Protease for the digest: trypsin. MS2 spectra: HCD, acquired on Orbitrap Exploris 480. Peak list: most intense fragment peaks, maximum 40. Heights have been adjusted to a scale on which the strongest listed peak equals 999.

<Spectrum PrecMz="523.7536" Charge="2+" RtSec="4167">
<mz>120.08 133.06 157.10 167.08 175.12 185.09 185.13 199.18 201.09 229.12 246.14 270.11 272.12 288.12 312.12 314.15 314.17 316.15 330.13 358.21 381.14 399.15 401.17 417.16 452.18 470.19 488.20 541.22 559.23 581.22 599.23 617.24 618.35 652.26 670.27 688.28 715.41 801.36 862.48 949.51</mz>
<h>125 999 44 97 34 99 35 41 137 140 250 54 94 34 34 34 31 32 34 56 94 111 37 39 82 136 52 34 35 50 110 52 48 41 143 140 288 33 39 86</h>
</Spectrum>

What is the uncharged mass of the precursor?
In daltons, 1045.493, from (m/z − 1.00728) × 2.

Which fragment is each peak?
y1 at 133.06, y2 at 246.14, b3 at 288.12, b4 at 417.16, b5 at 488.20, b6 at 617.24, b7 at 688.28, b8 at 801.36, y2-NH3 at 229.12, b3-H2O at 270.11, b4-H2O at 399.15, b5-H2O at 470.19, b6-H2O at 599.23, b7-H2O at 670.27, int(AI) at 185.13, int(EA) at 201.09, int(AEA) at 272.12, int(EAE-H2O) at 312.12, int(EAI) at 314.17, int(EAE) at 330.13, int(EAEA) at 401.17

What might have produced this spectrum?
EGTEAEAILN - 0.99

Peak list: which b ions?
b3, b4, b5, b6, b7 and b8.

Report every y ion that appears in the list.
y1 and y2.